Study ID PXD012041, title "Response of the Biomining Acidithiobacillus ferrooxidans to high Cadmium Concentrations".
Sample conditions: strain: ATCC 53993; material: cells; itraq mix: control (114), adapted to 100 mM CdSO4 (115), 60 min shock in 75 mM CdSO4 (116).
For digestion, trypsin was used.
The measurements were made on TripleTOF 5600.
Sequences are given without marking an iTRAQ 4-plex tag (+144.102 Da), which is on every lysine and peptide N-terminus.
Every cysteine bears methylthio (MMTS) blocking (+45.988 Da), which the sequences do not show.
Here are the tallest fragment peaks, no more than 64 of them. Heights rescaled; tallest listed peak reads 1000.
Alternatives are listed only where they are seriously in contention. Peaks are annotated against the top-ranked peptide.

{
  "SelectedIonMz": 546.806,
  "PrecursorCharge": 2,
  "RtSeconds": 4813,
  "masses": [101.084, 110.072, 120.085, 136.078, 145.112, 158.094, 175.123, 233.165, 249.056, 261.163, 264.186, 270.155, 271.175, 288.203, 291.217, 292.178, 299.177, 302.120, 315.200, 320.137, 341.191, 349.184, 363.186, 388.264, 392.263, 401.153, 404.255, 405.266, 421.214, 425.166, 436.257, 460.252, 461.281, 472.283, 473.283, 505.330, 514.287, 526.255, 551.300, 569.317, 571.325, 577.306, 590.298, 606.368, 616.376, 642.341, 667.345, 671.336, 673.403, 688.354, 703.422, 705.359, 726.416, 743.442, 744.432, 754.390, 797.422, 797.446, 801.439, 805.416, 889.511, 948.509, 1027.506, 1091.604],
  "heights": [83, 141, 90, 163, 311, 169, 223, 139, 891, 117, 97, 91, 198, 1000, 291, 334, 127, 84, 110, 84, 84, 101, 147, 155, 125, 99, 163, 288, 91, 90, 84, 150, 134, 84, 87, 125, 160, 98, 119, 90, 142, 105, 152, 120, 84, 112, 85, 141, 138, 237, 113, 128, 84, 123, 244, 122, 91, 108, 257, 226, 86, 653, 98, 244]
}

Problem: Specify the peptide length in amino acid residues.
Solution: Peptide length = 8 residues.

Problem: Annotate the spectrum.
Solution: 288.203 (y2), 292.178 (b1), 405.266 (b2), 801.439 (y7), 688.354 (y6), 805.416 (b6), 271.175 (y2-NH3), 158.094 (y1-NH3), 460.252 (y4), 671.336 (y6-NH3), 264.186 (a1)

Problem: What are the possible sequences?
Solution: FLVEGDLR
Certainty: 99%

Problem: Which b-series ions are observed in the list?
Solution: b1, b2 and b6.

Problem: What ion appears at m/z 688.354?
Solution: The peak at m/z 688.354 comes from y6, that is, the last 6 residues (VEGDLR), charge 1+.

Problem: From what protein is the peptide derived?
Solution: Small ribosomal subunit protein uS13 (rpsM, B5EM96), residues 63 to 70.